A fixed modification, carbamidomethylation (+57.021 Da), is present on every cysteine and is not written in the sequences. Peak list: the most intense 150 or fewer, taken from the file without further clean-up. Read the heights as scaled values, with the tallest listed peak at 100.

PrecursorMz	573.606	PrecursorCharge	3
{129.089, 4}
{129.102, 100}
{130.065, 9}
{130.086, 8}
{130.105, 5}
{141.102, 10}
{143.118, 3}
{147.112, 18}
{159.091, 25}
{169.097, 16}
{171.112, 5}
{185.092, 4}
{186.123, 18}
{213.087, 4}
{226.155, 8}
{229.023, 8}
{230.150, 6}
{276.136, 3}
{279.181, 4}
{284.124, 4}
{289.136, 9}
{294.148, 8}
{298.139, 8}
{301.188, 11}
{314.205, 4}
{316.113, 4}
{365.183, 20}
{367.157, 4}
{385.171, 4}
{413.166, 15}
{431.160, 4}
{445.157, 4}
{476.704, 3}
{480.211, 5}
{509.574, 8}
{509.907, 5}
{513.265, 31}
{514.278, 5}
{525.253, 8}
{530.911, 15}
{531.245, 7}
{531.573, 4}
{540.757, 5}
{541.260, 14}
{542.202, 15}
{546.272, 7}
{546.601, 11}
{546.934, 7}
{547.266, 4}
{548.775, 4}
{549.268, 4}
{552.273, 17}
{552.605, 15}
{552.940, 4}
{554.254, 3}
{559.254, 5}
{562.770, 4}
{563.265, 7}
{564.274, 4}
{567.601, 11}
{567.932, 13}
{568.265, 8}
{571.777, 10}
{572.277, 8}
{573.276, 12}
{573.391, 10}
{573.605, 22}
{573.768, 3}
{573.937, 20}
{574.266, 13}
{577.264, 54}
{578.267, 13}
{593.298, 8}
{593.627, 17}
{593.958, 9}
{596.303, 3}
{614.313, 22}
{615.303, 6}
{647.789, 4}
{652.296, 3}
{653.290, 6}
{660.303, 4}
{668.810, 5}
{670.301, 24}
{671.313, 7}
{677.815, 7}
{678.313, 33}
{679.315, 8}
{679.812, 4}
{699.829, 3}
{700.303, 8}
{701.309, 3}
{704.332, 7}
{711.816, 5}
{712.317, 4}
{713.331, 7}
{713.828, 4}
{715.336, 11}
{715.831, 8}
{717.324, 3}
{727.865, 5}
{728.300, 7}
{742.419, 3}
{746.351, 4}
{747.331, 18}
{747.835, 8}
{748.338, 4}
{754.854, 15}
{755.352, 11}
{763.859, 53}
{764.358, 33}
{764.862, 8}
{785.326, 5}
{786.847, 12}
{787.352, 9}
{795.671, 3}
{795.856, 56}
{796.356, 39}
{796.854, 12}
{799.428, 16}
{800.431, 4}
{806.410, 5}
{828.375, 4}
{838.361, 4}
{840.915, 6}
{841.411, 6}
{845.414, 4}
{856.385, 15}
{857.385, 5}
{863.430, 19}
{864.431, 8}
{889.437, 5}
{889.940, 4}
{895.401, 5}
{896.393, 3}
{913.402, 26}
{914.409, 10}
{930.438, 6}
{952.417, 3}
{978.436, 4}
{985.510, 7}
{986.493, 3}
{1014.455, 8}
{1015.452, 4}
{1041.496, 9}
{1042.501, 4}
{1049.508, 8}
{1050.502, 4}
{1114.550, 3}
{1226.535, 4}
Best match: KPAEDEWGKTPDAM[Oxidation]K
Confidence in the match: almost certain, 99%
Mods: oxidation on M14
Molecular formula: C74H115N19O26S
Theoretical neutral mass: 1717.7981 Da
Explained intensity: 77%
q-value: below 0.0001
Protein's organism: Homo sapiens
Precursor neutral mass: 1717.796 Da
Ion assignments:
mz,ion
129.102,y1-H2O
130.086,y1-NH3
130.105,y1-H2O+i
141.102,internal-PA-CO
147.112,y1
159.091,imm W
169.097,internal-PA
185.092,internal-PD-CO
186.123,internal-GK
213.087,internal-PD
226.155,b2
230.150,y2-CH4SO
276.136,y2-H2O
279.181,b3-H2O
284.124,internal-PDA
289.136,y5²⁺
294.148,y2
298.139,internal-PAE
301.188,y3-CH4SO
316.113,internal-AED
365.183,y3
385.171,internal-TPDA
413.166,internal-PAED
431.160,internal-PDAM[Oxidation]
445.157,internal-AEDE
480.211,y4
513.265,a5
525.253,y9²⁺
530.911,y14³⁺
531.245,y14³⁺+i
541.260,b5
552.273,prec-CH4SO³⁺
552.605,prec-CH4SO³⁺+i
552.940,prec-CH4SO³⁺+2i
559.254,y5-H2O
562.770,b10-H2O²⁺
563.265,b10-NH3²⁺
567.601,prec-H2O³⁺
567.932,prec-NH3³⁺
568.265,prec-NH3³⁺+i
571.777,b10²⁺
572.277,b10²⁺+i
573.605,prec³⁺
573.937,prec³⁺+i
574.266,prec³⁺+2i
577.264,y5
578.267,y5+i
614.313,y6-CH4SO
652.296,b6-H2O
660.303,y6-H2O
668.810,b12-H2O²⁺
670.301,b6
677.815,b12²⁺
678.313,y6
679.315,y6+i
679.812,y12-CH4SO²⁺
704.332,b13-H2O²⁺
711.816,y12²⁺
712.317,y12²⁺+i
713.331,b13²⁺
713.828,b13²⁺+i
715.336,y13-CH4SO²⁺
715.831,y13-CH4SO²⁺+i
747.331,y13²⁺
747.835,y13²⁺+i
748.338,y13²⁺+2i
763.859,y14-CH4SO²⁺
764.358,y14-CH4SO²⁺+i
764.862,y14-CH4SO²⁺+2i
786.847,b14²⁺
787.352,b14²⁺+i
795.856,y14²⁺
796.356,y14²⁺+i
796.854,y14²⁺+2i
799.428,y8-CH4SO
800.431,y8-CH4SO+i
806.410,y7
838.361,b7-H2O
845.414,y8-H2O
856.385,b7
857.385,b7+i
863.430,y8
864.431,y8+i
895.401,b8-H2O
913.402,b8
914.409,b8+i
985.510,y9-CH4SO
1041.496,b9
1042.501,b9+i
1049.508,y9
1114.550,y10-CH4SO

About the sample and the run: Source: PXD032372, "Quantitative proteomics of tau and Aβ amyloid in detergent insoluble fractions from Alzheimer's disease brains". The sample originates from Homo sapiens. The digestion used trypsin. Instrument and fragmentation method: Orbitrap Eclipse, HCD.